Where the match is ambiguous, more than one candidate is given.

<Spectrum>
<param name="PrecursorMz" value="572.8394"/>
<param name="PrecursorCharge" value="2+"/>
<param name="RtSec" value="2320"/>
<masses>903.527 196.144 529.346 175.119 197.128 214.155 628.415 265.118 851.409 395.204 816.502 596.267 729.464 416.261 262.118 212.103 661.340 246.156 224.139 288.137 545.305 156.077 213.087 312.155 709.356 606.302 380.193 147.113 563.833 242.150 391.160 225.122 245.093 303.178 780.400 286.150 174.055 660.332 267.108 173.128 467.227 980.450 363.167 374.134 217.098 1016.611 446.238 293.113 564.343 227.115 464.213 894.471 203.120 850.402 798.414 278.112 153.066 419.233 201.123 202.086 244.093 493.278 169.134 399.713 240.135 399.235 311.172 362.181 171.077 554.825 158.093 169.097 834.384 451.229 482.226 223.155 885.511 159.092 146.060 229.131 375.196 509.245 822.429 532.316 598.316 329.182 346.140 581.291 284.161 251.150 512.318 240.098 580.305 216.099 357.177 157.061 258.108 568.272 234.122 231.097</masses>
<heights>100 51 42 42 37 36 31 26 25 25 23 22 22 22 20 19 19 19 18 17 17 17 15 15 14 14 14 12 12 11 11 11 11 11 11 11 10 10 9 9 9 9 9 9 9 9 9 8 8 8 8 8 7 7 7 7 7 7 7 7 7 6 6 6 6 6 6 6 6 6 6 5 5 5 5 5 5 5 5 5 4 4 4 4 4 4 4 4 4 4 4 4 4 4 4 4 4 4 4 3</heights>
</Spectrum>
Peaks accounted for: y1+ +R at 175.119; y2+ +Q at 303.178; y3+ +L at 416.261; y4+ +L at 529.346; y5+ +V at 628.415; y6+ +T at 729.464; y7+ +S at 816.502; y8+ +S at 903.527; y9+ +L at 1016.611; b2+ +QL at 242.150; b3+ +S at 329.182; y1-NH3+ at 158.093; y2-NH3+ at 286.150; y3-NH3+ at 399.235; y4-NH3+ at 512.318; y8-H2O+ at 885.511; b2-H2O+ at 224.139; b2-NH3+ at 225.122; b3-H2O+ at 311.172; b3-NH3+ at 312.155; b6-H2O+ at 598.316; a2+ at 214.155; parent-H2O++ at 563.833
Sequence: QLSSTVLLQR (prob. 99%)
Molecular formula: C49H89N15O16 | Bonds covered: 9 of 9 | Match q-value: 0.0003 | Protein: E3 SUMO-protein ligase PIAS1 (PIAS1, O75925) | Position in protein: 287-296 | Species: Homo sapiens | Neutral mass: 1143.664 Da

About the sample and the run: The biological material was derived from Homo sapiens. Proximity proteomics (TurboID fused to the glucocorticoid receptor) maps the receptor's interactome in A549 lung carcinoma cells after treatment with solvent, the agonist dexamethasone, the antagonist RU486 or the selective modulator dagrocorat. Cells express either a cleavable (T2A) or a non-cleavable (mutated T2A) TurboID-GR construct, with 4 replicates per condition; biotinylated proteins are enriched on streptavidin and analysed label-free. Experimental condition: strain: A549; material: cells; extract: streptavidin pull-down of biotinylated proteins. Digestion: trypsin. Instrument: Q Exactive HF; fragmentation: HCD.